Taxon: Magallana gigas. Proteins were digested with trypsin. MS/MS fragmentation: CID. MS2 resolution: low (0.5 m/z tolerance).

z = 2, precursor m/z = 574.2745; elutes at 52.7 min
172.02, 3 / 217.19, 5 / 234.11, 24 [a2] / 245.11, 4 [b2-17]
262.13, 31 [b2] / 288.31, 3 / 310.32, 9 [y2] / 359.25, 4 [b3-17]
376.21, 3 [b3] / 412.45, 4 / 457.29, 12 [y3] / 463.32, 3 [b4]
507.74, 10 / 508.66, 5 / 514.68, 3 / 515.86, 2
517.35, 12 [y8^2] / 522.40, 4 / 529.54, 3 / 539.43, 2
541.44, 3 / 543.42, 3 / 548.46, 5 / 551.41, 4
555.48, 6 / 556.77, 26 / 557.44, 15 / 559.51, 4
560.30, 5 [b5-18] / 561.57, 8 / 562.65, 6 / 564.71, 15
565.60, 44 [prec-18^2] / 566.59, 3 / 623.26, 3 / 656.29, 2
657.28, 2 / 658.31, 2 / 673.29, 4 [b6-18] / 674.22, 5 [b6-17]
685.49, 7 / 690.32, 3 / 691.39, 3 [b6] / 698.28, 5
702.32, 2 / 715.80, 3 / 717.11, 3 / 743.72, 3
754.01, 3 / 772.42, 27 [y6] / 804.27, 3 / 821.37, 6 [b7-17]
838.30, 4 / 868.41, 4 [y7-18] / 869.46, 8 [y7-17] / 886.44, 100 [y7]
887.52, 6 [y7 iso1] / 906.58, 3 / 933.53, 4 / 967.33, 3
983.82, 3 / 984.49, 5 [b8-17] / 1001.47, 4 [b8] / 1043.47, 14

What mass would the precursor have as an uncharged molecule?
A neutral mass of 1146.534 Da follows from (m/z − 1.00728) × 2.

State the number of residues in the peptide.
9 residues long.

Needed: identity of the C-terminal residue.
The residue is lysine (K).

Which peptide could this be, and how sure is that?
NFNSDLFYK - 99%

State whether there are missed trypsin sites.
It has none.

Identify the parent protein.
ParB/Sulfiredoxin domain-containing protein (A0A8W8LTR8), residues 91 to 99; the same sequence is also encoded elsewhere (other genes: 2).

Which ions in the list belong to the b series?
b2, b3, b4, b6 and b8.